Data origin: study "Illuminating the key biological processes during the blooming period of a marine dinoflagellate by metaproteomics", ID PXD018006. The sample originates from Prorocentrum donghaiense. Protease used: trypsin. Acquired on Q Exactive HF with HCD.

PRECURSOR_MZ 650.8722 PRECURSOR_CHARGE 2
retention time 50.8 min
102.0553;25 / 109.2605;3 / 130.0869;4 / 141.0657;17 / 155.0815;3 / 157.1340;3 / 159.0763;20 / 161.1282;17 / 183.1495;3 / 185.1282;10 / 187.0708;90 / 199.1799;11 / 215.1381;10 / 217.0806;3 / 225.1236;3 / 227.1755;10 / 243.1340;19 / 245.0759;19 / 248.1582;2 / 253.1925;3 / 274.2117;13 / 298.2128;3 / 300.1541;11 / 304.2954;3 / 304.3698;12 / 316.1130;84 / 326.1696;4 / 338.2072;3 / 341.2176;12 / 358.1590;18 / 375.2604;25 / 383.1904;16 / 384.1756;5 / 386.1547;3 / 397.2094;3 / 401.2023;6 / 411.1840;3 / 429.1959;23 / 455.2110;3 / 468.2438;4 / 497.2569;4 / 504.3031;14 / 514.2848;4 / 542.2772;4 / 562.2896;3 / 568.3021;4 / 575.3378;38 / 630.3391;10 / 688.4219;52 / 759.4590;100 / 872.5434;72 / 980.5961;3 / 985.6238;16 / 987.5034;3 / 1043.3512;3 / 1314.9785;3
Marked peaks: none
Candidate sequences: not identified
Precursor neutral mass: 1299.730 Da